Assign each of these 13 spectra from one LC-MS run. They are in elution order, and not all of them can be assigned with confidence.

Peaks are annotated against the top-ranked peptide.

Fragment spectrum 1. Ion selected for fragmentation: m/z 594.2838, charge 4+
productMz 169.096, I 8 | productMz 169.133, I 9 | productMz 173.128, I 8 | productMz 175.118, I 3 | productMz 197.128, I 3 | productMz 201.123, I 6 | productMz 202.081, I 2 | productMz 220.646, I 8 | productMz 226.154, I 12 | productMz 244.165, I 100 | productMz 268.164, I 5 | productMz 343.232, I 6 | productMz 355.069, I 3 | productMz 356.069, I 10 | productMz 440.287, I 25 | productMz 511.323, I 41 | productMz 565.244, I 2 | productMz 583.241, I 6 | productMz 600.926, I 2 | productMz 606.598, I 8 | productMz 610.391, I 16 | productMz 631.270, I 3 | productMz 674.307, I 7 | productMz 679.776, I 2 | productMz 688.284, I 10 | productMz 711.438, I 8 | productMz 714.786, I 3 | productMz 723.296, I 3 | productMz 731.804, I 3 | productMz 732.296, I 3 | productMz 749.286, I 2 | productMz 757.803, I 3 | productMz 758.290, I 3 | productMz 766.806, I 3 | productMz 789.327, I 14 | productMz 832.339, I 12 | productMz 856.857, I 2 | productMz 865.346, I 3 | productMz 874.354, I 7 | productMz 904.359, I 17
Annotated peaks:
| m/z | ion |
|---|---|
| 244.17 | y2 |
| 343.23 | y3 |
| 440.29 | y4 |
| 220.65 | y4++ |
| 511.32 | y5 |
| 610.39 | y6 |
| 711.44 | y7 |
| 201.12 | b2 |
| 674.31 | b6 |
| 789.33 | b7 |
| 904.36 | b8 |
| 631.27 | b11++ |
| 688.28 | b12++ |
| 731.80 | b13++ |
| 832.34 | b15++ |
| 226.15 | y2-H2O |
| 565.24 | b10-H2O++ |
| 679.78 | b12-NH3++ |
| 723.30 | b13-NH3++ |
| 766.81 | b14-NH3++ |
| 874.35 | b16-NH3++ |
| 173.13 | a2 |
| 169.10 | internal AP |
| 169.13 | internal PV-CO |
| 197.13 | internal PV |
| 202.08 | internal NS |
| 268.16 | internal VAP |
Top hit: LSSRDDDDKN[Deamidated]NNSSNTVAPVPK, probability 0.45 / LSSRDDDDKNN[Deamidated]NSSNTVAPVPK, probability 0.45 / LSSRDDDDKNNN[Deamidated]SSNTVAPVPK, probability 0.05
Measured neutral mass: 2373.106 Da

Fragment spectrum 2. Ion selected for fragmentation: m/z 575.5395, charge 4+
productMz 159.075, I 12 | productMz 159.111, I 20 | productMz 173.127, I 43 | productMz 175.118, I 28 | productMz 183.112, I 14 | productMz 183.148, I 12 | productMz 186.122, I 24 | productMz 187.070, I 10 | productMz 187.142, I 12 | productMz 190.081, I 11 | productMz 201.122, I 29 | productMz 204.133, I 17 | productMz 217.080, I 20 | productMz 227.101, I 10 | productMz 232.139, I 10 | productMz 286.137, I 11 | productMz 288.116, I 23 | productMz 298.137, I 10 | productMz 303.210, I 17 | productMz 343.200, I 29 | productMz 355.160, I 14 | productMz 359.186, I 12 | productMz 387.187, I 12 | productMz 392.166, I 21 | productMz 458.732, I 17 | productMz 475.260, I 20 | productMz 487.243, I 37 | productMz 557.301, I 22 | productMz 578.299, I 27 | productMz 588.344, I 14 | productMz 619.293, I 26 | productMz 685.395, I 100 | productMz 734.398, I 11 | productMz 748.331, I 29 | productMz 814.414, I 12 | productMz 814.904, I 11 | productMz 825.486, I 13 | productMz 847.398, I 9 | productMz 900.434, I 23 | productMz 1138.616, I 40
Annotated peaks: nothing assigned
Top hit: unidentified
Measured neutral mass: 2298.129 Da

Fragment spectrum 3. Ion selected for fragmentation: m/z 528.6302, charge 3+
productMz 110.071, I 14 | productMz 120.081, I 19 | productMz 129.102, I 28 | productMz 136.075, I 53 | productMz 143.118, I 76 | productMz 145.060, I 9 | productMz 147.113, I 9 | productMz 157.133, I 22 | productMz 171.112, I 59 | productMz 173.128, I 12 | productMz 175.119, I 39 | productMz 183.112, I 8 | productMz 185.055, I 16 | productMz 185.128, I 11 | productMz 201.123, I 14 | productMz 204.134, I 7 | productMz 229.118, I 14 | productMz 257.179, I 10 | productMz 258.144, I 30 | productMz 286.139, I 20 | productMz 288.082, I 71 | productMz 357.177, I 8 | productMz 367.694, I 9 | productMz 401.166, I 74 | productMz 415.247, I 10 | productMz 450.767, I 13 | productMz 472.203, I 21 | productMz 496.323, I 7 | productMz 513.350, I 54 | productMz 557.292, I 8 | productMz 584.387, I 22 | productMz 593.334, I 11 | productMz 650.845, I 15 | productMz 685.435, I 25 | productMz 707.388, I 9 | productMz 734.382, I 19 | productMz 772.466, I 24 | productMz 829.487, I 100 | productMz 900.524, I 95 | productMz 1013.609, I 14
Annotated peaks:
| m/z | ion |
|---|---|
| 175.12 | y1 |
| 513.35 | y4 |
| 257.18 | y4++ |
| 584.39 | y5 |
| 685.44 | y6 |
| 772.47 | y7 |
| 829.49 | y8 |
| 415.25 | y8++ |
| 900.52 | y9 |
| 450.77 | y9++ |
| 1013.61 | y10 |
| 593.33 | y11++ |
| 650.85 | y12++ |
| 707.39 | y13++ |
| 171.11 | b2 |
| 496.32 | y4-NH3 |
| 143.12 | a2 |
| 145.06 | internal GS |
| 157.13 | internal AL-CO |
| 185.13 | internal AL |
| 201.12 | internal LD-CO |
| 229.12 | internal LD |
| 258.14 | internal D[Carbamidomethyl]L-CO |
| 286.14 | internal D[Carbamidomethyl]L |
| 288.08 | internal DD[Carbamidomethyl] |
| 357.18 | internal D[Carbamidomethyl]LA |
| 401.17 | internal LDD[Carbamidomethyl] |
| 472.20 | internal ALDD[Carbamidomethyl] |
Top hit: VALDD[Carbamidomethyl]LAGSTAPLKR, probability 0.80 / VALD[Carbamidomethyl]DLAGSTAPLKR, probability 0.10
Measured neutral mass: 1582.869 Da

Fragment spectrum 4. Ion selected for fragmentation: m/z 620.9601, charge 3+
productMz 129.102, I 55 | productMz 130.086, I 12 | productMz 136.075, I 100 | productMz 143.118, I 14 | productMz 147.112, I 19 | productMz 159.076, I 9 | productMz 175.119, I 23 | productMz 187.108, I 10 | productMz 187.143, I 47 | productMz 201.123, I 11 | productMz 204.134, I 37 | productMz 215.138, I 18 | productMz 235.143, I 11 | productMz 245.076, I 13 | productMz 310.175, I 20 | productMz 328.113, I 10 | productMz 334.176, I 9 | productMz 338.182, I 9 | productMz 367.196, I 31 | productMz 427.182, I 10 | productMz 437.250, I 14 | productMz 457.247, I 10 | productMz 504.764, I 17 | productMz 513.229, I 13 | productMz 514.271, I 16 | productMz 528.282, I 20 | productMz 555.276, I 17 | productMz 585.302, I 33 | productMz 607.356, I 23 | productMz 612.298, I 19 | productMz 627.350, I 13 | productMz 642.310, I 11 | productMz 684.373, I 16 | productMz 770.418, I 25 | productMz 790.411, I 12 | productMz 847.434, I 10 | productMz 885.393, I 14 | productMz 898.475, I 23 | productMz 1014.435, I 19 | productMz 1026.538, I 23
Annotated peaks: nothing assigned
Top hit: no confident match
Measured neutral mass: 1859.858 Da

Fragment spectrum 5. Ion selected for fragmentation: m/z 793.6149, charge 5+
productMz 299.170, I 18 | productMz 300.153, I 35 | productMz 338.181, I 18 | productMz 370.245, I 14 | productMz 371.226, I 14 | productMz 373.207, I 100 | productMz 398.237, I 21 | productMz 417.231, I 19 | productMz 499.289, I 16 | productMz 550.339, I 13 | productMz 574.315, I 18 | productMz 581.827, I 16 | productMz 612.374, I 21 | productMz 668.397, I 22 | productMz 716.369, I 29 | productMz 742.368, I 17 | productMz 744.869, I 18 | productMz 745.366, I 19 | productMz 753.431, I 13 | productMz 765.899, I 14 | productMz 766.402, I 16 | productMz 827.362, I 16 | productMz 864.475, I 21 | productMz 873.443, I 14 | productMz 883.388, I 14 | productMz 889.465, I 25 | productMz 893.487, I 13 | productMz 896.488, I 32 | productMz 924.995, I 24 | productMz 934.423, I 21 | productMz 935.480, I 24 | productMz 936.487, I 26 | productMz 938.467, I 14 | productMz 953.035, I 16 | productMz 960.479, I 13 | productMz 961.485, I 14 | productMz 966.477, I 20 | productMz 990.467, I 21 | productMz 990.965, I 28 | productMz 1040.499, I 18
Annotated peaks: nothing assigned
Top hit: no peptide assigned
Measured neutral mass: 3963.038 Da

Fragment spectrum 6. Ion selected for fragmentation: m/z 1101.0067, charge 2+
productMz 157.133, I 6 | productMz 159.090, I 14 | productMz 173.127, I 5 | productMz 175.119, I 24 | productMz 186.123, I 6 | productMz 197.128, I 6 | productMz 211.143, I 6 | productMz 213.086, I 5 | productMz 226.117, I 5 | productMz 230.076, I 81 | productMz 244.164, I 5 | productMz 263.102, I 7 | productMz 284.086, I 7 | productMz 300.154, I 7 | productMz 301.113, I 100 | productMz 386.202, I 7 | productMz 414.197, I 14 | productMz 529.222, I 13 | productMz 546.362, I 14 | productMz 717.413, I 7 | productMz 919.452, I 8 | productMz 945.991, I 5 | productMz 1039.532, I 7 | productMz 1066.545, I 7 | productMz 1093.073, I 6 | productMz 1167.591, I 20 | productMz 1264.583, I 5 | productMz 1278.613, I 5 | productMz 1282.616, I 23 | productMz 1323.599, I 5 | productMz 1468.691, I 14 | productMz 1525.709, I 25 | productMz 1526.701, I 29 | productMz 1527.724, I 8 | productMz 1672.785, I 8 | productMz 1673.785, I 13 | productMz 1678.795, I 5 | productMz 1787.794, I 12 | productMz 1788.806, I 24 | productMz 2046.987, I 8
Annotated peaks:
| m/z | ion |
|---|---|
| 546.36 | y4 |
| 1066.55 | y8 |
| 1167.59 | y9 |
| 1282.62 | y10 |
| 1468.69 | y11 |
| 1525.71 | y12 |
| 1672.79 | y13 |
| 1787.79 | y14 |
| 230.08 | b2 |
| 301.11 | b3 |
| 414.20 | b4 |
| 529.22 | b5 |
| 1264.58 | y10-H2O |
| 284.09 | b3-NH3 |
| 386.20 | a4 |
| 263.10 | internal DF |
| 300.15 | internal DAI |
| 159.09 | Imm-W |
| 1526.70 | y12 13C |
| 1673.79 | y13 13C |
| 1788.81 | y14 13C |
Top hit: NDAIDFGWDTFDEETK[Carbamidomethyl]LK, probability 0.40 / NDAIDFGWDTFDEETKLK[Carbamidomethyl], probability 0.10 / NDAIDFGWDTFDEE[Carbamidomethyl]TKLK, probability 0.05 / NDAIDFGWDTFDE[Carbamidomethyl]ETKLK, probability 0.05 / something else, probability 0.40
Measured neutral mass: 2199.999 Da

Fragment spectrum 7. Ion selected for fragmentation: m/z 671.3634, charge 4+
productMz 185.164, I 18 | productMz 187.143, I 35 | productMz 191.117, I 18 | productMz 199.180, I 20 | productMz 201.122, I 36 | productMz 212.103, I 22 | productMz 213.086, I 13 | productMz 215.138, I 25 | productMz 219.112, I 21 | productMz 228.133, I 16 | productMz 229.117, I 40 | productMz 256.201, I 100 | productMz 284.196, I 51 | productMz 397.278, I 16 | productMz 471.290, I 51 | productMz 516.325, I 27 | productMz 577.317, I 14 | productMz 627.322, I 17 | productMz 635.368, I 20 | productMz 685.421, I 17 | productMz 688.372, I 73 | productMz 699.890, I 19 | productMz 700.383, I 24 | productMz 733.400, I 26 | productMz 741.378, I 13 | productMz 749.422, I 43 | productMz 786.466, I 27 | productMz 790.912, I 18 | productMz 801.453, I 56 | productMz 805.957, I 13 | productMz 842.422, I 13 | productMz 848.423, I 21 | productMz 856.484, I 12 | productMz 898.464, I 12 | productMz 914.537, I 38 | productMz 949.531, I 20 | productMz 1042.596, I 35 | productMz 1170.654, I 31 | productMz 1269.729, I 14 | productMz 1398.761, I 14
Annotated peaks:
| m/z | ion |
|---|---|
| 516.33 | y4 |
| 688.37 | y6 |
| 801.45 | y7 |
| 914.54 | y8 |
| 1042.60 | y9 |
| 1170.65 | y10 |
| 1269.73 | y11 |
| 635.37 | y11++ |
| 1398.76 | y12 |
| 699.89 | y12++ |
| 749.42 | y13++ |
| 805.96 | y14++ |
| 856.48 | y15++ |
| 284.20 | b2 |
| 397.28 | b3 |
| 741.38 | b6 |
| 842.42 | b7 |
| 577.32 | y10-NH3++ |
| 256.20 | a2 |
| 187.14 | internal TI-CO |
| 201.12 | internal LD-CO |
| 215.14 | internal TI |
| 228.13 | internal VQ |
| 229.12 | internal LD |
Top hit: [Carbamidomethyl]-IILDDNTETIVEVQQLLGDNKVR, probability 0.70 / something else, probability 0.30
Measured neutral mass: 2681.424 Da

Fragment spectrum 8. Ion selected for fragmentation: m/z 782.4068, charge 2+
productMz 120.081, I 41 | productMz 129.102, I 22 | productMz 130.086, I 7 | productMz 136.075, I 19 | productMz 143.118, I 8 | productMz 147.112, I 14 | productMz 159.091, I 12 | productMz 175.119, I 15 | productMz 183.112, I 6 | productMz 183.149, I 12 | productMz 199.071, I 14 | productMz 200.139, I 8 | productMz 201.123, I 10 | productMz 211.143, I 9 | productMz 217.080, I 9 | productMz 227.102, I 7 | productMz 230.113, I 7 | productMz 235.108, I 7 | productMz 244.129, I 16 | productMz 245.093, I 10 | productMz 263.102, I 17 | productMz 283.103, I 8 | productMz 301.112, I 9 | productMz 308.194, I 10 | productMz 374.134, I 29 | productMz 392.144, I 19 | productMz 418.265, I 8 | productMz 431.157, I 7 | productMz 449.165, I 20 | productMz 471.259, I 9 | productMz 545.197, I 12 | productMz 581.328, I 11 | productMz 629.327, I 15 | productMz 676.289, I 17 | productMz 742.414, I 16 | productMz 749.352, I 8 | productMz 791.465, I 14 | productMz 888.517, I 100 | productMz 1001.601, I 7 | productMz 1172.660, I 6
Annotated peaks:
| m/z | ion |
|---|---|
| 147.11 | y1 |
| 418.27 | y4 |
| 581.33 | y5 |
| 791.47 | y7 |
| 888.52 | y8 |
| 1001.60 | y9 |
| 1172.66 | y11 |
| 263.10 | b2 |
| 392.14 | b3 |
| 449.17 | b4 |
| 676.29 | b6 |
| 129.10 | y1-H2O |
| 130.09 | y1-NH3 |
| 245.09 | b2-H2O |
| 374.13 | b3-H2O |
| 431.16 | b4-H2O |
| 545.20 | b5-H2O |
| 235.11 | a2 |
| 183.15 | internal LP-CO |
| 199.07 | internal SE-H2O |
| 211.14 | internal LP |
| 217.08 | internal SE |
| 283.10 | internal EGN-H2O |
| 301.11 | internal EGN |
| 308.19 | internal LPP |
| 471.26 | internal PPIY |
| 629.33 | internal PPIYSA |
| 120.08 | Imm-F |
| 136.08 | Imm-Y |
Top hit: [Formyl]-FSEGNLPPIYSAIK, probability 0.55 / FS[Formyl]EGNLPPIYSAIK, probability 0.30 / something else, probability 0.15
Measured neutral mass: 1562.799 Da

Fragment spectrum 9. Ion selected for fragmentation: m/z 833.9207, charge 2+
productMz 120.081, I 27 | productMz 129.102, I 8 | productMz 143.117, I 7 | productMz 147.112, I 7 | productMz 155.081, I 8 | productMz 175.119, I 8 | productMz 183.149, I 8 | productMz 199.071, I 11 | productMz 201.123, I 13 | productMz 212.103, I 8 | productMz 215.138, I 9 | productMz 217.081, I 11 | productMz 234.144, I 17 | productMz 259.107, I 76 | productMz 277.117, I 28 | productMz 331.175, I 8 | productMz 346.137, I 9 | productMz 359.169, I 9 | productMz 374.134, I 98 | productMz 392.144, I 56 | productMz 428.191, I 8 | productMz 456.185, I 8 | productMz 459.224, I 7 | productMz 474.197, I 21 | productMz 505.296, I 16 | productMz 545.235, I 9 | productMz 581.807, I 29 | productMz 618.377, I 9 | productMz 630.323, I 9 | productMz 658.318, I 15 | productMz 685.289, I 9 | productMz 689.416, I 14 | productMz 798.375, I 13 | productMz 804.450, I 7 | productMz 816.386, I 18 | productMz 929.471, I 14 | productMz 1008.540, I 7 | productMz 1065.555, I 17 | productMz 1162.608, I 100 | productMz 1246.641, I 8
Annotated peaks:
| m/z | ion |
|---|---|
| 147.11 | y1 |
| 234.14 | y2 |
| 505.30 | y5 |
| 618.38 | y6 |
| 689.42 | y7 |
| 804.45 | y8 |
| 1008.54 | y10 |
| 1065.56 | y11 |
| 1162.61 | y12 |
| 581.81 | y12++ |
| 277.12 | b2 |
| 392.14 | b3 |
| 129.10 | y1-H2O |
| 259.11 | b2-H2O |
| 374.13 | b3-H2O |
| 155.08 | internal PG |
| 199.07 | internal TD-H2O |
| 201.12 | internal LS |
| 212.10 | internal PGG |
| 217.08 | internal TD |
| 359.17 | internal PGGF |
| 474.20 | internal PGGFD |
| 545.24 | internal PGGFDA |
| 120.08 | Imm-F |
Top hit: [Formyl]-FTDIPGGFDALSAISK, probability 0.80 / FT[Formyl]DIPGGFDALSAISK, probability 0.05
Measured neutral mass: 1665.827 Da

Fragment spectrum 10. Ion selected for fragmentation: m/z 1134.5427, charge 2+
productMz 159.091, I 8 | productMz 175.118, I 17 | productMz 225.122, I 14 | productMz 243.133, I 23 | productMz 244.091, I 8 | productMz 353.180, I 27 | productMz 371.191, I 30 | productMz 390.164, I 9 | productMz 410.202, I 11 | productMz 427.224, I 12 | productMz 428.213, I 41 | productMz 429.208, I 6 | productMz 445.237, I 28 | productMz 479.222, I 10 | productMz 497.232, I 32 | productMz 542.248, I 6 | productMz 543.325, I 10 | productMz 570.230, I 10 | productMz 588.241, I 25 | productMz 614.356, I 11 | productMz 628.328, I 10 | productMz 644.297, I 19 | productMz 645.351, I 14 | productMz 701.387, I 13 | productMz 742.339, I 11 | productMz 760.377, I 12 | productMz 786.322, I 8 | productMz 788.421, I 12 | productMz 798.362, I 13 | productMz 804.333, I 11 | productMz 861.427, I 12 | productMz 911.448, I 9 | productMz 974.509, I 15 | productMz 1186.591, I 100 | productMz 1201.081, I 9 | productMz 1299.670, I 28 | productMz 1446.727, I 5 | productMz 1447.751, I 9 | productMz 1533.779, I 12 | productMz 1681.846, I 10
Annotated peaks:
| m/z | ion |
|---|---|
| 645.35 | y5 |
| 760.38 | y6 |
| 861.43 | y7 |
| 974.51 | y8 |
| 1186.59 | y10 |
| 1299.67 | y11 |
| 1446.73 | y12 |
| 1533.78 | y13 |
| 243.13 | b2 |
| 371.19 | b3 |
| 428.21 | b4 |
| 588.24 | b5 |
| 628.33 | y5-NH3 |
| 225.12 | b2-H2O |
| 353.18 | b3-H2O |
| 410.20 | b4-H2O |
| 570.23 | b5-H2O |
| 804.33 | b7-H2O |
| 244.09 | internal DQ |
Top hit: [Formyl]-LTQGC[Carbamidomethyl]FSFLPDLTDQQIEK, probability 0.90
Calculated monoisotopic mass: 2267.0780 Da
Matched intensity: 61%
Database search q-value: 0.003
Measured neutral mass: 2267.071 Da

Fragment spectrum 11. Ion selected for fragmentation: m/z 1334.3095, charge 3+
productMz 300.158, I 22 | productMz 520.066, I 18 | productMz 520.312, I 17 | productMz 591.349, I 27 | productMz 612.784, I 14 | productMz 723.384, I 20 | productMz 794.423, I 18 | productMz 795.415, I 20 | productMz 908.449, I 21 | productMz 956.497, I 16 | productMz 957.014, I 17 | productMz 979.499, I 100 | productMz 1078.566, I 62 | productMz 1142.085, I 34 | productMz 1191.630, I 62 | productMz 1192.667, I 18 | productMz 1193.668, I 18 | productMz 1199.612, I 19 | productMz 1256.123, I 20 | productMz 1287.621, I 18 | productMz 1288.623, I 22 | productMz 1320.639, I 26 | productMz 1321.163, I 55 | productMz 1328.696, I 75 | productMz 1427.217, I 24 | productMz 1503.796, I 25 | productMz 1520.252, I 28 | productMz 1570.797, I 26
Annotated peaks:
| m/z | ion |
|---|---|
| 723.38 | y7 |
| 794.42 | y8 |
| 908.45 | y9 |
| 979.50 | y10 |
| 1078.57 | y11 |
| 1191.63 | y12 |
| 1328.70 | y13 |
| 956.50 | y19++ |
| 1142.09 | y23++ |
| 1199.61 | y24++ |
| 1256.12 | y25++ |
| 1320.64 | y26++ |
| 1427.22 | y28++ |
| 300.16 | b3 |
Top hit: AEVDGQDFTNANVELDAN[Deamidated]NAGADLNIHLVANAGSAFSVR, probability 0.25 / AEVDGQDFTNANVELDANN[Deamidated]AGADLNIHLVANAGSAFSVR, probability 0.25 / AEVDGQDFTNANVELDANNAGADLNIHLVANAGSAFSVR selected as M+1, probability 0.20 / AEVDGQDFTNANVELDANNAGADLN[Deamidated]IHLVANAGSAFSVR, probability 0.15 / something else, probability 0.15
Measured neutral mass: 3999.907 Da

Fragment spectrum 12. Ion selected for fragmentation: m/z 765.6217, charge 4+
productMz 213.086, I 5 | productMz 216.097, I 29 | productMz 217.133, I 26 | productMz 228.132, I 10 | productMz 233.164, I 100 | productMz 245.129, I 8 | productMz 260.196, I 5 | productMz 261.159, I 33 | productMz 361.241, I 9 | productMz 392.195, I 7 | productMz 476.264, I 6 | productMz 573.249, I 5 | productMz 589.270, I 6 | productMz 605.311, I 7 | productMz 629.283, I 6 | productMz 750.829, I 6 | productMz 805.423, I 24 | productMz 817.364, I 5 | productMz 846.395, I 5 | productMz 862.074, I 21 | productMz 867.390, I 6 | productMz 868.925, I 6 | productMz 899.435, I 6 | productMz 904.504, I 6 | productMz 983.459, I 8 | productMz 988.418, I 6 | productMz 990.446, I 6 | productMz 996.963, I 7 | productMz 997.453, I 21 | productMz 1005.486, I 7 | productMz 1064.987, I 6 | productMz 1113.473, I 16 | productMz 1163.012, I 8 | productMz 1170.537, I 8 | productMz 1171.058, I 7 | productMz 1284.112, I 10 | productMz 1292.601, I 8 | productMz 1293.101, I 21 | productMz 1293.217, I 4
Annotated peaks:
| m/z | ion |
|---|---|
| 260.20 | y2 |
| 361.24 | y3 |
| 476.26 | y4 |
| 605.31 | y5 |
| 805.42 | y7 |
| 904.50 | y8 |
| 817.36 | y15++ |
| 1170.54 | y21++ |
| 1292.60 | y23++ |
| 261.16 | b2 |
| 1284.11 | y23-NH3++ |
| 233.16 | a2 |
| 216.10 | internal SQ |
| 217.13 | internal PF-CO |
| 245.13 | internal PF |
| 392.20 | internal PFF |
| 1293.10 | y23++ 13C |
Top hit: FLSQPFFVAEIFTGSPGEYVSLEDTIK plus a calcium ion in place of two protons (+37.947 Da), site not determined, probability 0.40 / something else, probability 0.60
Measured neutral mass: 3058.458 Da

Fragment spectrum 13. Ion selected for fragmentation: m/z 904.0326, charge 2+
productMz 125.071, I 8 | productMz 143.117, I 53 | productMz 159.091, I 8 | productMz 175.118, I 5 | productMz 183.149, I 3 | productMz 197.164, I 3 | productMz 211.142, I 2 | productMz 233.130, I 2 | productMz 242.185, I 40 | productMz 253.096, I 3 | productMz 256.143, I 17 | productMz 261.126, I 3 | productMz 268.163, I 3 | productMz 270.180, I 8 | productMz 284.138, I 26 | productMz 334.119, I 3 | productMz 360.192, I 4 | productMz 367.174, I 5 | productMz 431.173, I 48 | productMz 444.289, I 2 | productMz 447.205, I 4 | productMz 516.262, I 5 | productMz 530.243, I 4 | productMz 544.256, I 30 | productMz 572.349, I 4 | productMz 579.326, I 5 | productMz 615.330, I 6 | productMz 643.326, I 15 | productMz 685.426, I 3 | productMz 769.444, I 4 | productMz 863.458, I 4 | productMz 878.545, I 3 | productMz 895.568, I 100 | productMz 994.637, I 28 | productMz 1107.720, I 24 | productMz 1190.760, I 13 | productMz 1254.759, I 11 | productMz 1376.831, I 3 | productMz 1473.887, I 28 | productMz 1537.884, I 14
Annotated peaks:
| m/z | ion |
|---|---|
| 175.12 | y1 |
| 444.29 | y4 |
| 572.35 | y5 |
| 685.43 | y6 |
| 895.57 | y8 |
| 994.64 | y9 |
| 1107.72 | y10 |
| 1254.76 | y11 |
| 1537.88 | y13 |
| 769.44 | y13++ |
| 270.18 | b2 |
| 878.55 | y8-NH3 |
| 1190.76 | y11-CH4SO |
| 1376.83 | y12-CH4SO |
| 1473.89 | y13-CH4SO |
| 143.12 | a1 |
| 242.19 | a2 |
| 183.15 | internal PL-CO |
| 211.14 | internal PL |
| 233.13 | internal M[Oxidation]I-CO |
| 256.14 | internal PW-CO |
| 261.13 | internal M[Oxidation]I |
| 284.14 | internal PW |
| 334.12 | internal WM[Oxidation] |
| 360.19 | internal M[Oxidation]IV |
| 431.17 | internal PWM[Oxidation] |
| 447.21 | internal WM[Oxidation]I |
| 530.24 | internal VPWM[Oxidation] |
| 544.26 | internal PWM[Oxidation]I |
| 643.33 | internal PWM[Oxidation]IV |
| 159.09 | Imm-W |
Top hit: [Carbamidomethyl]-IVPWM[Oxidation]IVPLIQGVLR, probability 0.40 / something else, probability 0.60
Measured neutral mass: 1806.051 Da

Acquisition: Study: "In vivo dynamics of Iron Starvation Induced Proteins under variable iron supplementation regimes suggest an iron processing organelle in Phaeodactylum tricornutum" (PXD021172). The sample under study is from Phaeodactylum tricornutum. Sample conditions: material: cells. Enzyme used for proteolysis: trypsin. Analysis was carried out on Q Exactive Plus.